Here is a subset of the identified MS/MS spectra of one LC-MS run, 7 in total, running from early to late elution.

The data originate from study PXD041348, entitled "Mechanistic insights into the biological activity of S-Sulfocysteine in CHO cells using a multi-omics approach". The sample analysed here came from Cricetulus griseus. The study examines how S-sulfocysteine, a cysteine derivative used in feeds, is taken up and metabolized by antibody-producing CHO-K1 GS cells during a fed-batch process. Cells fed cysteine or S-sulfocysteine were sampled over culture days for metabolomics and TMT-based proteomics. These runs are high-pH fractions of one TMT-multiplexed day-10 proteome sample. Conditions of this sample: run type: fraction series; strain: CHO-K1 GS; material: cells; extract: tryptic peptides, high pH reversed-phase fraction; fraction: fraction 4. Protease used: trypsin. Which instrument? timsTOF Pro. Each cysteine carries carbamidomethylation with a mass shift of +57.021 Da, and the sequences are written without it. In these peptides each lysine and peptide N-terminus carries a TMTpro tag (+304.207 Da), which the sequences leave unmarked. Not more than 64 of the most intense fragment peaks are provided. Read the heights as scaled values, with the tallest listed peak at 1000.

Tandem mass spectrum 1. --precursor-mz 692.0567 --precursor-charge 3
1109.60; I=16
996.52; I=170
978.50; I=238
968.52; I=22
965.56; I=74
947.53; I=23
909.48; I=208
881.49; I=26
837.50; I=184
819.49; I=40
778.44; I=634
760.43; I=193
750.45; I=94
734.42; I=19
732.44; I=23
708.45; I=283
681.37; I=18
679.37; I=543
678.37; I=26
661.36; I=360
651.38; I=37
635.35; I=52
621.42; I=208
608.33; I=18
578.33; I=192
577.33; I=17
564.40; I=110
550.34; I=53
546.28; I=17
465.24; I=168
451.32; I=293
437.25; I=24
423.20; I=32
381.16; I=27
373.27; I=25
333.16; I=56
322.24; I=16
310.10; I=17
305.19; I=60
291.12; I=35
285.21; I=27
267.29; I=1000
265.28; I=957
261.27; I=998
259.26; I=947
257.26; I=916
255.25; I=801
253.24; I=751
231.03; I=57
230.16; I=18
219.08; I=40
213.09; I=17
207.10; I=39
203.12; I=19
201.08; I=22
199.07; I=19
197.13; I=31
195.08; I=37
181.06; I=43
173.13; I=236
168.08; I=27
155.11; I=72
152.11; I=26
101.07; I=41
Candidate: CLTVMSLQESGLK (confidence 0.99)
Precursor mass error: +1.1 ppm
Order not shown by the fragments: none
Fragment assignments: a1 (437.25) | y1 (451.32) | b1 (465.24) | a2 (550.34) | y2 (564.40) | b2 (578.33) | y3 (621.42) | a3 (651.38) | b3-H2O (661.36) | b3 (679.37) | y4 (708.45) | a4 (750.45) | b4-H2O (760.43) | b4 (778.44) | y5-H2O (819.49) | y5 (837.50) | a5 (881.49) | b5 (909.48) | y6 (965.56) | a6 (968.52) | b6-H2O (978.50) | b6 (996.52) | b7 (1109.60)

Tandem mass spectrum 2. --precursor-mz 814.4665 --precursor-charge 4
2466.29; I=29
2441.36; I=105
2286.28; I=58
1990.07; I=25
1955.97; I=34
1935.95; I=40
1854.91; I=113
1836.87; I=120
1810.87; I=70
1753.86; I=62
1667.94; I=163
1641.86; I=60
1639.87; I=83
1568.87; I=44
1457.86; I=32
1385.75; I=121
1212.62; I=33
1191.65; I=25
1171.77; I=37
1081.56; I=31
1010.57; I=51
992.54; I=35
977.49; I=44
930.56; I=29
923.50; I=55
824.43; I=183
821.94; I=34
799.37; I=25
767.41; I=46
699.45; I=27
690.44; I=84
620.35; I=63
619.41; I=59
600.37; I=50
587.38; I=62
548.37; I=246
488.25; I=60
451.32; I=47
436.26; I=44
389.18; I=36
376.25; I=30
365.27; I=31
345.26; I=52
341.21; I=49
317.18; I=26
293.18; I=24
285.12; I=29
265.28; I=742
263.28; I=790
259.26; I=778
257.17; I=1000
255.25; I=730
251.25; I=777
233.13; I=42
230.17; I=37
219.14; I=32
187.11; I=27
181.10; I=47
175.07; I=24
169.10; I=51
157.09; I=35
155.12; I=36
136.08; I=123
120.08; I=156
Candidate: MPSFGVSAPGKPTVDASLDVAAPK (confidence 0.90)
Precursor mass error: +5.1 ppm
Protein match: Protein AHNAK2 isoform X2 (Ahnak2, A0A9J7FZR3)
Order not shown by the fragments: P2-S3, S7-A8, P9-K11, P12-D19
Fragment assignments: Imm-F (120.08) | b1 (436.26) | y1 (451.32) | y2 (548.37) | y3 (619.41) | b3 (620.35) | y4 (690.44) | b4 (767.41) | b5 (824.43) | b6 (923.50) | b8 (1081.56) | b11 (1667.94) | b19 (2466.29)

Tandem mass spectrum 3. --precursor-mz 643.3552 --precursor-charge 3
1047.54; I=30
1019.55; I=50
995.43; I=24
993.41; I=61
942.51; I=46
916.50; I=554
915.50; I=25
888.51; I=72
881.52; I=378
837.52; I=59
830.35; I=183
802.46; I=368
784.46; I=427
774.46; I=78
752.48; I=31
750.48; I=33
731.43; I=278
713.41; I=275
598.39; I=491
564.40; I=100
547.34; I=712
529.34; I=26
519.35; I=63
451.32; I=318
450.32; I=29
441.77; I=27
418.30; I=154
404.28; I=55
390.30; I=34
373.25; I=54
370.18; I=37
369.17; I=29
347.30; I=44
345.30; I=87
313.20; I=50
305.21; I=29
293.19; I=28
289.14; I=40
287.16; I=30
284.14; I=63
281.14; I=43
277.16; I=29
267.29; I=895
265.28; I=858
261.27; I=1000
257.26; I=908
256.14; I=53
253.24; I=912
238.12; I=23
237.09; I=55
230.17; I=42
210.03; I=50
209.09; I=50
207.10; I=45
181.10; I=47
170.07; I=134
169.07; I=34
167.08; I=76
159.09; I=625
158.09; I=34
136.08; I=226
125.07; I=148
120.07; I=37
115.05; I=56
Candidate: LEPSANMPWFK (confidence 0.99)
Precursor mass error: -4.4 ppm
Order not shown by the fragments: P3-S4
Fragment assignments: Imm-W (159.09) | whole tag (305.21) | a1 (390.30) | b1 (418.30) | y1 (451.32) | a2 (519.35) | b2 (547.34) | y2 (598.39) | b4-H2O (713.41) | b4 (731.43) | a5 (774.46) | y3 (784.46) | b5 (802.46) | y4 (881.52) | a6 (888.51) | b6 (916.50) | a7 (1019.55) | b7 (1047.54)

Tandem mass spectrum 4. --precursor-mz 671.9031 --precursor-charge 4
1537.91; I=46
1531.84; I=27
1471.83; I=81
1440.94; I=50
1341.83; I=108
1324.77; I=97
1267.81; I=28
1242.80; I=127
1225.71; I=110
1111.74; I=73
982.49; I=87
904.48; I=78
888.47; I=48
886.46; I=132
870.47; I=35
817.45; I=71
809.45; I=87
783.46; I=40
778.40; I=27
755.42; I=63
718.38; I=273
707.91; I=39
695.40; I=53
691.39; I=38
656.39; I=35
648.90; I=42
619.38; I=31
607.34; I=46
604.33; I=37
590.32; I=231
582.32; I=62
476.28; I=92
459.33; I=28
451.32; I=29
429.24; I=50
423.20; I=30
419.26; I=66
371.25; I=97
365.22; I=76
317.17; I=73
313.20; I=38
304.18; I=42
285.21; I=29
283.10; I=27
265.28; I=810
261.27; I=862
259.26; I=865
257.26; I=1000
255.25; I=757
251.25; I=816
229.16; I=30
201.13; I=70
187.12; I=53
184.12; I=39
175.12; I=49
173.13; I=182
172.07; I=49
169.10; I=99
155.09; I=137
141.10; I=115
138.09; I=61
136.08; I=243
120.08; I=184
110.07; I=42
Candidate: GGGNQVSLLNVVMDLKK (confidence 0.90)
Precursor mass error: -1.6 ppm
Order not shown by the fragments: G1-G2, L8-V11, V12-M13, D14-K16
Fragment assignments: y4^3+ (371.25) | b2 (419.26) | y1 (451.32) | b3 (476.28) | b4 (590.32) | b5 (718.38) | b6 (817.45) | b7-H2O (886.46) | b7 (904.48) | y4 (1111.74) | y6 (1341.83) | y8-NH3 (1537.91)

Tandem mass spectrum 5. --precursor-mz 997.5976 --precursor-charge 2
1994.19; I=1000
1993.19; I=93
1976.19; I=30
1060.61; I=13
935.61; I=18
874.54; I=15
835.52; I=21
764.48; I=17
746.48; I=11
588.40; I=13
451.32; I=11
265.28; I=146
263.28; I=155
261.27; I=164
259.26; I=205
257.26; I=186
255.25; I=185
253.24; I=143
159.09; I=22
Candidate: ALVSAQWVAEALK (confidence 0.90)
Precursor mass error: -2.6 ppm
Order not shown by the fragments: A1-V3, S4-Q6, E10-L12
Fragment assignments: Imm-W (159.09) | y1 (451.32) | b3 (588.40) | y4 (764.48) | y5 (835.52) | b6 (874.54) | b7 (1060.61) | p (1994.19)

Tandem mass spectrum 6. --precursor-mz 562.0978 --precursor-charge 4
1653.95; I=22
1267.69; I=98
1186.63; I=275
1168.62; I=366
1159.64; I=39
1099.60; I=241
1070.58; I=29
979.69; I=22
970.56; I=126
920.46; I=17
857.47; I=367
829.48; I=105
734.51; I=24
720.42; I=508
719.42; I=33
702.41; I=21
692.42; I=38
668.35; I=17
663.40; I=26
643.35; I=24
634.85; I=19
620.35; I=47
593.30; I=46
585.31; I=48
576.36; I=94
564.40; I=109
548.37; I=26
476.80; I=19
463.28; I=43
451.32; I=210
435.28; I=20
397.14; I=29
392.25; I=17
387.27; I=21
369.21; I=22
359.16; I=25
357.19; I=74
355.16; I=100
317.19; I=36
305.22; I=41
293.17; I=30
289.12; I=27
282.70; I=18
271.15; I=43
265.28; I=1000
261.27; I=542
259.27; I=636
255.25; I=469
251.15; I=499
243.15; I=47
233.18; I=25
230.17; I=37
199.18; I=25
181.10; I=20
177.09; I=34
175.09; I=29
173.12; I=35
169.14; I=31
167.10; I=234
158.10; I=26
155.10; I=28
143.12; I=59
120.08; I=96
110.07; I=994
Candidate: SALSGHLESVILGLLK (confidence 0.99)
Precursor mass error: -3.6 ppm
Order not shown by the fragments: S1-A2, G13-L14
Fragment assignments: Imm-H (110.07) | y2^2+ (282.70) | a2 (435.28) | y1 (451.32) | b2 (463.28) | a3 (548.37) | y2 (564.40) | b3 (576.36) | b10^2+ (643.35) | b4 (663.40) | a5 (692.42) | b5-H2O (702.41) | b5 (720.42) | y4 (734.51) | a6 (829.48) | b6 (857.47) | b7 (970.56) | b8 (1099.60) | b9-H2O (1168.62) | b9 (1186.63) | b10-H2O (1267.69)

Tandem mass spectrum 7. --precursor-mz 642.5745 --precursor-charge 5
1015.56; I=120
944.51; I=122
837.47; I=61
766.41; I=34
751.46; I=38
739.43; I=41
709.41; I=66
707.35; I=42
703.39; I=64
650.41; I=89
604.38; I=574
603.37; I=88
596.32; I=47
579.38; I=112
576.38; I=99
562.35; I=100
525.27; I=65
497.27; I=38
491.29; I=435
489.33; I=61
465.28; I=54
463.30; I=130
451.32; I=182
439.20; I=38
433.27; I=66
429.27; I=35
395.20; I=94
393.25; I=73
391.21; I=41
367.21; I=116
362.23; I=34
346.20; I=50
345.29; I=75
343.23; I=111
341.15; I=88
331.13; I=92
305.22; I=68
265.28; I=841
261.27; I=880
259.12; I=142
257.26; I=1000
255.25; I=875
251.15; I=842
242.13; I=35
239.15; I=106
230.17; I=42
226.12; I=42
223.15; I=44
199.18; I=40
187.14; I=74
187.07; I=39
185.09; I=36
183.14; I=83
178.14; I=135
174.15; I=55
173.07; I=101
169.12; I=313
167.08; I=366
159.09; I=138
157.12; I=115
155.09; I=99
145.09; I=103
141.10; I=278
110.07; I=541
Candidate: WLPAGDALLQMITIHLPSPVTAQK (confidence 0.90)
Precursor mass error: +0.7 ppm
Order not shown by the fragments: P3-D6, L8-V20
Fragment assignments: Imm-H (110.07) | PAG internal (226.12) | whole tag (305.22) | y1 (451.32) | a1 (463.30) | b1 (491.29) | PVTAQ internal (497.27) | PAGDAL internal (525.27) | y2-NH3 (562.35) | a2 (576.38) | y2 (579.38) | b2 (604.38) | y3 (650.41) | y11-NH3^2+ (739.43) | y4 (751.46) | b6 (944.51) | b7 (1015.56)